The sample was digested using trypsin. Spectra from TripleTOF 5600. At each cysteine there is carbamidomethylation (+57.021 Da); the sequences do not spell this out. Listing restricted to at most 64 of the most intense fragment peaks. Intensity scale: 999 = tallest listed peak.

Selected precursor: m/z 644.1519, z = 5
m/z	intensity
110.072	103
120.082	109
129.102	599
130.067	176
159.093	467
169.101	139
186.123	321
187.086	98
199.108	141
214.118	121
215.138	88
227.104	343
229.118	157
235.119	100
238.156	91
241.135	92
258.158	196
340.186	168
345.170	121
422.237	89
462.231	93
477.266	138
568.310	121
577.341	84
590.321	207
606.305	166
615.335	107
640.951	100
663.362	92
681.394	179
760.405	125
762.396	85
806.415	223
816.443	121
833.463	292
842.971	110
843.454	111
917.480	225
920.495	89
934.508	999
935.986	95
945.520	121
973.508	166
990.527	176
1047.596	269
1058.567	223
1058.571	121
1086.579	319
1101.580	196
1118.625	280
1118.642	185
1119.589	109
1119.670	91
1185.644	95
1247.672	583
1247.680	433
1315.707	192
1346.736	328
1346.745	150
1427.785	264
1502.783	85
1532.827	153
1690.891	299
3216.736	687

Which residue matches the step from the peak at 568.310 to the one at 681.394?
Observed 113.084, residue mass 113.084, matched to leucine or isoleucine (L/I).

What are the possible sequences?
NVKPELLENRPHVSAWVEAITSRPAFQK
Confidence: 0.99

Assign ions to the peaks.
422.24 -> y3, 590.32 -> y5, 833.46 -> y7, 934.51 -> y8, 1047.60 -> y9, 1118.63 -> y10, 1247.67 -> y11, 1346.75 -> y12, 1532.83 -> y13, 1690.89 -> y15, 214.12 -> b2, 568.31 -> b5, 681.39 -> b6, 1427.79 -> b12, 842.97 -> b15 2+, 935.99 -> b16 2+, 129.10 -> y1-H2O, 816.44 -> y7-NH3, 917.48 -> y8-NH3, 615.34 -> y11-H2O 2+, 186.12 -> a2, 3216.74 -> prec, 199.11 -> int. PE-CO, 215.14 -> int. IT, 227.10 -> int. PE, 229.12 -> int. VE, 235.12 -> int. PH, 340.19 -> int. PEL, 110.07 -> imm(H), 120.08 -> imm(F), 159.09 -> imm(W)